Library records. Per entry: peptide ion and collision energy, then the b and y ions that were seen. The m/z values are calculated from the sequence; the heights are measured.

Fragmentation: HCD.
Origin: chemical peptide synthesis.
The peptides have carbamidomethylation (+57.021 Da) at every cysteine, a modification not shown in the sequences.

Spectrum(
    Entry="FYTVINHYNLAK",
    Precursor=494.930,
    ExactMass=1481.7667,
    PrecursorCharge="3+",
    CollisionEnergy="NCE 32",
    mz=[147.113, 218.150, 311.139, 331.234, 373.203, 412.187, 430.225, 445.277, 486.767, 536.301, 586.825, 608.340, 668.356, 745.399, 859.442, 972.526, 1071.595, 1172.642],
    intensity=[884, 692, 500, 192, 346, 77, 577, 384, 999, 461, 960, 577, 230, 461, 730, 692, 115, 38],
    ann=["y1", "y2", "b2", "y3", "y6 2+", "b3", "y7 2+", "y4", "y8 2+", "y9 2+", "y10 2+", "y5", "y11 2+", "y6", "y7", "y8", "y9", "y10"]
)

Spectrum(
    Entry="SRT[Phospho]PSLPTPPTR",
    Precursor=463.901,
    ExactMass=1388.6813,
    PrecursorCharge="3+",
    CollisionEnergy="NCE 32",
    mz=[175.119, 187.113, 235.640, 244.140, 276.167, 286.164, 305.123, 334.690, 361.665, 373.219, 425.154, 470.272, 571.320, 609.239, 668.373, 722.323, 920.424],
    intensity=[90, 10, 310, 50, 20, 10, 20, 80, 10, 280, 240, 999, 170, 90, 480, 130, 10],
    ann=["y1", "y3 2+", "y4 2+", "b2", "y2", "y5 2+", "b5 2+", "y6 2+", "b6 2+", "y3", "b3", "y4", "y5", "b5", "y6", "b6", "b8"]
)

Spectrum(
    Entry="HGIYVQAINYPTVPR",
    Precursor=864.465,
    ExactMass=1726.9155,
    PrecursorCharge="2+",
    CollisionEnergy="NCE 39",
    mz=[175.119, 195.088, 272.172, 308.172, 371.240, 471.235, 569.341, 698.362, 732.404, 769.399, 846.447, 959.531, 1030.568, 1158.627, 1257.695, 1420.758, 1533.842, 1590.864],
    intensity=[100, 999, 180, 420, 50, 140, 150, 30, 60, 30, 80, 70, 110, 130, 100, 110, 30, 40],
    ann=["y1", "b2", "y2", "b3", "y3", "b4", "y5", "b6", "y6", "b7", "y7", "y8", "y9", "y10", "y11", "y12", "y13", "y14"]
)

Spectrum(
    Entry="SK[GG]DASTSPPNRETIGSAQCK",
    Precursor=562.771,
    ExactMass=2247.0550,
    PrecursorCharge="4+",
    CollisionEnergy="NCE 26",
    mz=[297.139, 307.143, 325.650, 330.177, 382.192, 396.180, 435.202, 445.204, 454.226, 486.577, 506.239, 515.588, 516.241, 549.270, 593.271, 603.273, 650.293, 680.836, 692.826, 704.321, 729.362, 743.350, 763.377, 772.878, 791.353, 799.892, 823.402, 866.918],
    intensity=[10, 30, 20, 10, 20, 20, 10, 20, 20, 719, 50, 40, 50, 30, 50, 60, 250, 599, 20, 90, 999, 170, 20, 180, 200, 30, 30, 10],
    ann=["y5 2+", "y2", "y6 2+", "b2", "y7 2+", "b7 2+", "y3", "b3", "y12 3+", "y13 3+", "y4", "y14 3+", "b4", "y15 3+", "y5", "b5", "y6", "y12 2+", "b12 2+", "b6", "y13 2+", "b13 2+", "y7", "y14 2+", "b7", "b14 2+", "y15 2+", "y16 2+"]
)

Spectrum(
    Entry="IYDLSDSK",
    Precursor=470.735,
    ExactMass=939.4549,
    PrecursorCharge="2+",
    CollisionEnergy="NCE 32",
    mz=[147.113, 234.145, 277.155, 349.172, 392.182, 436.204, 549.288, 664.315, 827.378],
    intensity=[110, 480, 90, 150, 130, 270, 340, 999, 699],
    ann=["y1", "y2", "b2", "y3", "b3", "y4", "y5", "y6", "y7"]
)

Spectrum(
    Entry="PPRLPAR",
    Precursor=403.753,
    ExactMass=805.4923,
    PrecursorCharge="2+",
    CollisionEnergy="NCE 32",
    mz=[175.119, 195.113, 306.701, 316.698, 343.209, 351.214, 355.227, 456.293, 464.298, 612.394, 632.388, 709.447],
    intensity=[999, 70, 290, 50, 210, 130, 849, 470, 70, 30, 440, 130],
    ann=["y1", "b2", "y5 2+", "b6 2+", "y3", "b3", "y6 2+", "y4", "b4", "y5", "b6", "y6"]
)